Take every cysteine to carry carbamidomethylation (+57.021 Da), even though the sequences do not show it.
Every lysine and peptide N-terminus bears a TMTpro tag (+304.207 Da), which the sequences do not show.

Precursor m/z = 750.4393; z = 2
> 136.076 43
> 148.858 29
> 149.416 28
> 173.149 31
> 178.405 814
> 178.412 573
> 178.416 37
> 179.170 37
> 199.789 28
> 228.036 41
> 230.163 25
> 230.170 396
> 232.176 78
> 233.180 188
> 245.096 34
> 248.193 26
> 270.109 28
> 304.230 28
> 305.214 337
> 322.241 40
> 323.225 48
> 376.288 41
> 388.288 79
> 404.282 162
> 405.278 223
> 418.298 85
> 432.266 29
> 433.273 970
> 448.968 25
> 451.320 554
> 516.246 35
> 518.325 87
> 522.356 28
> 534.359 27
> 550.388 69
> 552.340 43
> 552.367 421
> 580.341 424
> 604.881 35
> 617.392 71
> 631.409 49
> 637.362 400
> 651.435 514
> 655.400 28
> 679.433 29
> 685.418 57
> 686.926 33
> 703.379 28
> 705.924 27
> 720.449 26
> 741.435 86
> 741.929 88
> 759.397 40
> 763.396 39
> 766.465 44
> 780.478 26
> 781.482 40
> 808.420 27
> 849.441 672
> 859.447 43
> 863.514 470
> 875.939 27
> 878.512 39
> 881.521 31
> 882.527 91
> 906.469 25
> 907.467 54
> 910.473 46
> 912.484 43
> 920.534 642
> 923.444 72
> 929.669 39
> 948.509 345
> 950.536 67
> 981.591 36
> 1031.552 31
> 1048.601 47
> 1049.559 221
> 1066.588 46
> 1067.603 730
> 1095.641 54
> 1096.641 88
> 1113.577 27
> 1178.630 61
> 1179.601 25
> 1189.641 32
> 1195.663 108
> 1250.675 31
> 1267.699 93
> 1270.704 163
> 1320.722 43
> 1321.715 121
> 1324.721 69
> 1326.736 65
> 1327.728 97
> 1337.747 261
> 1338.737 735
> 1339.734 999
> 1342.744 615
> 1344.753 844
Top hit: QFGPDVTK [99%]
Share of listed intensity explained: 45%
Source protein: Serine/threonine-protein phosphatase 5 (PPP5C, P53041)
Residues: 405-412
Species: Homo sapiens
Neutral mass: 1498.864 Da
Specificity: one end was not made by the enzyme
Order not fixed by the main ion series: none
Matched peaks: 270.109 -> internal-GPD | 305.214 -> intact tag | 405.278 -> a1 | 432.266 -> y5^2 | 433.273 -> b1 | 451.320 -> y1 | 534.359 -> y2-H2O | 552.367 -> y2 | 580.341 -> b2 | 637.362 -> b3 | 651.435 -> y3 | 741.435 -> prec-H2O^2 | 741.929 -> prec-NH3^2 | 766.465 -> y4 | 849.441 -> b5 | 863.514 -> y5 | 920.534 -> y6 | 948.509 -> b6 | 1031.552 -> b7-H2O | 1049.559 -> b7 | 1067.603 -> y7

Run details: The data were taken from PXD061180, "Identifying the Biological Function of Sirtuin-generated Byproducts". The sample was obtained from Homo sapiens. The sample: strain: HCT116; material: cell lysate; extract: soluble fraction after 48-58 °C heat gradient; multiplexed treatments: water control, O-acetyl-ADP-ribose, ADP-ribose, nicotinamide, NAD, AMP (1 mM each). enzyme=trypsin. Fragment spectra were generated by HCD and measured on Orbitrap Fusion Lumos.